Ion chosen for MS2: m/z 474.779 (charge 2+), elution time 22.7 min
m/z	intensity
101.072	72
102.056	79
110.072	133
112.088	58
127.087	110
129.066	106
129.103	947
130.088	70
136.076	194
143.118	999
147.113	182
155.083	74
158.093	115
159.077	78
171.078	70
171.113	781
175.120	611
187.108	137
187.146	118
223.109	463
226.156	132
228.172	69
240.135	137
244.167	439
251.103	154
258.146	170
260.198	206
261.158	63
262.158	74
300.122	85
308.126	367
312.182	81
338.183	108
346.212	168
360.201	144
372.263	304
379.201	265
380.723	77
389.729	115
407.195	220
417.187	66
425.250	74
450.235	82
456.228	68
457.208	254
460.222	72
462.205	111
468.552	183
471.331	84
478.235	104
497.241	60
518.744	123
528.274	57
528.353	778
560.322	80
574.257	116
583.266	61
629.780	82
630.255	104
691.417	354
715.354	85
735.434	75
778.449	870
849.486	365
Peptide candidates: {"VASYGVKPK": "secure"}
Modified residues: none; Formula: C44H73N11O12; Monoisotopic mass: 947.5440 Da; Explained intensity: 68%; Cleavages seen: 8 of 8; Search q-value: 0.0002; Observed mass: 947.543 Da
Peaks accounted for:
- y1-H2O, 129.103
- y1-NH3, 130.088
- immonium Y, 136.076
- a2, 143.118
- y1, 147.113
- internal-AS, 159.077
- b2, 171.113
- internal-SY-CO, 223.109
- y2-H2O, 226.156
- internal-VK, 228.172
- b3-H2O, 240.135
- y2, 244.167
- internal-SY, 251.103
- b3, 258.146
- internal-SYG, 308.126
- y6++, 346.212
- y3, 372.263
- y7-H2O++, 380.723
- y7++, 389.729
- internal-SYGV, 407.195
- y8++, 425.250
- a5, 450.235
- b5-H2O, 460.222
- y4, 471.331
- b5, 478.235
- y5, 528.353
- y6, 691.417
- y7, 778.449
- y8, 849.486

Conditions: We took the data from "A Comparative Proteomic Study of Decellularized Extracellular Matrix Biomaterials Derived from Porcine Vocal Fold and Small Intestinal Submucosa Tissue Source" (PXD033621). Sample: Sus scrofa. Recorded for this sample: material: small intestinal submucosa; treatment: decellularized (commercial). The peptides come from proteins digested with trypsin. The instrument used was Orbitrap Fusion.